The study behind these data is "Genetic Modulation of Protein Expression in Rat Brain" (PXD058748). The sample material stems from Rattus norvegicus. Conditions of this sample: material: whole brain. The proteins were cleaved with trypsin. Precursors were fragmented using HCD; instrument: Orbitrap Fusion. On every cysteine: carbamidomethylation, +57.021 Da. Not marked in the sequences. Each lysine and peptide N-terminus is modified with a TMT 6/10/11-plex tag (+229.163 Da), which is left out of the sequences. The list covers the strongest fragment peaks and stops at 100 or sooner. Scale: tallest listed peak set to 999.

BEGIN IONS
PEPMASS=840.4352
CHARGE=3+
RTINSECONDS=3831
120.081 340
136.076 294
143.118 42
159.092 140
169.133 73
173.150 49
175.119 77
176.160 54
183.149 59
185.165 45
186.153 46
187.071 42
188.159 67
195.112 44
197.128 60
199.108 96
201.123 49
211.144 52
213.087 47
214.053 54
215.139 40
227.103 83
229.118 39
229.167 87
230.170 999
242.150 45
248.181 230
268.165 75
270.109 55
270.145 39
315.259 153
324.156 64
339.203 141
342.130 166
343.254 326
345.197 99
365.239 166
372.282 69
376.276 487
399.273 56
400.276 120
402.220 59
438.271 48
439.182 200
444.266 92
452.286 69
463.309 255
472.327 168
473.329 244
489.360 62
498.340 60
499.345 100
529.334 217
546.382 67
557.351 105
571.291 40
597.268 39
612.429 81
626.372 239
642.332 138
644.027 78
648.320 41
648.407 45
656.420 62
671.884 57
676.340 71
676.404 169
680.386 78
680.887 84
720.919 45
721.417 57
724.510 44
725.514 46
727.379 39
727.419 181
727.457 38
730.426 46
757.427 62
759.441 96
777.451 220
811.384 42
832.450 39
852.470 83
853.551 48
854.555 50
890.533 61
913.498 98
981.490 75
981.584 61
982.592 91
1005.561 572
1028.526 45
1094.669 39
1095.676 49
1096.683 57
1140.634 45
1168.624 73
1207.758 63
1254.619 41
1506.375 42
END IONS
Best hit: LWFTLDYPPEDWTYSK (0.99)
Modified residues: only the fixed ones; Elemental formula: C117[13C]8H173N21[15N]2O32; Explained intensity: 52%; Cleavages seen: 14 of 15; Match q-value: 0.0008; From protein: NADH-cytochrome b5 reductase 1 (Cyb5r1, Q5EB81); Protein positions: 239-254; Organism: Rattus norvegicus; Measured neutral mass: 2518.284 Da; Residues whose order the peaks leave open: P9-E10
Assignments: 230.170 is whole tag | 1005.561 is b6 | 376.276 is y1 | 120.081 is F immonium | 343.254 is b1 | 136.076 is Y immonium | 463.309 is y2 | 626.372 is y3 | 777.451 is b4 | 529.334 is b2 | 439.182 is int PPED | 727.419 is y4 | 676.404 is b3 | 342.130 is int PED | 315.259 is a1 | 159.092 is W immonium | 913.498 is y5 | 759.441 is b4-H2O | 1168.624 is b7 | 676.340 is y9 2+ | 324.156 is int PPE | 890.533 is b5 | 1028.526 is y6 | 1140.634 is a7 | 648.407 is a3 | 1254.619 is y8